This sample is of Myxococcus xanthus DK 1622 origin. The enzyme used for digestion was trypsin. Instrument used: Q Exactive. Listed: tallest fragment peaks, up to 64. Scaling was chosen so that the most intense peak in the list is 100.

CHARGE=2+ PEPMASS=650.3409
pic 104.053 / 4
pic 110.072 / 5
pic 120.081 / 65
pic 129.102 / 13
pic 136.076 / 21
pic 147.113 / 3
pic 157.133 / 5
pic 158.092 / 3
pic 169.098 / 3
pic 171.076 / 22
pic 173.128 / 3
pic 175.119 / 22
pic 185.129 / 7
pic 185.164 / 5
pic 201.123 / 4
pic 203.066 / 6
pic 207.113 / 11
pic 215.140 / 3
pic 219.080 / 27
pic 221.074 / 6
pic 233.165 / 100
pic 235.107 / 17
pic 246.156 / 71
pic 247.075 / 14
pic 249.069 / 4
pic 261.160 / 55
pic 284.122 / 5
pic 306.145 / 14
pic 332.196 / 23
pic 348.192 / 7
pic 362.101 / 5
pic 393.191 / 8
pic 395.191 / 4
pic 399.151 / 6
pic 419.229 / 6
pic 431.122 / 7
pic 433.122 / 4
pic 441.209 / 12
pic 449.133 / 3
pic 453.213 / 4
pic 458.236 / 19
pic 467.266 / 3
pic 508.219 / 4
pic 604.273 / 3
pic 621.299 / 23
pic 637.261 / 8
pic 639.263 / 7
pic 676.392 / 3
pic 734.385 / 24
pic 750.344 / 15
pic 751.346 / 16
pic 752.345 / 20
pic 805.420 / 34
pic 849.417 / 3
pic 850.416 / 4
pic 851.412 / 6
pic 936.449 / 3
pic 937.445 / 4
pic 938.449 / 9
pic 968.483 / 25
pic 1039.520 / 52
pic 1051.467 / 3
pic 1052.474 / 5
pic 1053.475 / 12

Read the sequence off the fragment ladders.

Precursor at m/z 650.3409 and 2+, hence neutral mass 1298.667 Da.

The y series is read from the C-terminus and starts from water plus a proton (19.018):
y1 175.119: +156.101 = R
y2 246.156: +71.037 = A
y4 458.236: +212.080 = possibly D + P (order not shown)
y5 621.299: +163.063 = Y
y6 734.385: +113.086 = L/I
y7 805.420: +71.035 = A
y8 968.483: +163.063 = Y
y9 1039.520: +71.037 = A
From: last y ion; to: whole peptide (MH+); difference: 260.15 = possibly F + L/I (order not shown)

b ions in order from the N-terminus, measured from a proton (1.007):
b2 261.160: +260.153 = possibly F + L/I (order not shown)
b3 332.196: +71.036 = A

These singly charged ions give only part of the sequence: <gap 260.153>AYALY<gap 212.080>AR. Read L as L or I.

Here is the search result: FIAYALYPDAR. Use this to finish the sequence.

260.153: FI, 260.152 by calculation
212.080: PD, 212.080 by calculation
Total: 1298.666 Da calculated, 1298.667 Da from the precursor.

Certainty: very strong, 99%
Matched peaks:
- a2+, 233.165
- y2+, 246.156
- Imm-F, 120.081
- b2+, 261.160
- y9+, 1039.520
- y7+, 805.420
- y8+, 968.483
- y6+, 734.385
- b3+, 332.196
- y5+, 621.299
- y1+, 175.119
- Imm-Y, 136.076
- y4+, 458.236
- int(AY), 235.107
- int(AYA), 306.145
- y4-NH3+, 441.209
- int(AY-CO), 207.113
- int(IAY), 348.192
- int(IA), 185.129
- int(IAYA), 419.229
- int(PDA), 284.122
- int(IA-CO), 157.133
- y1-NH3+, 158.092
- y5-NH3+, 604.273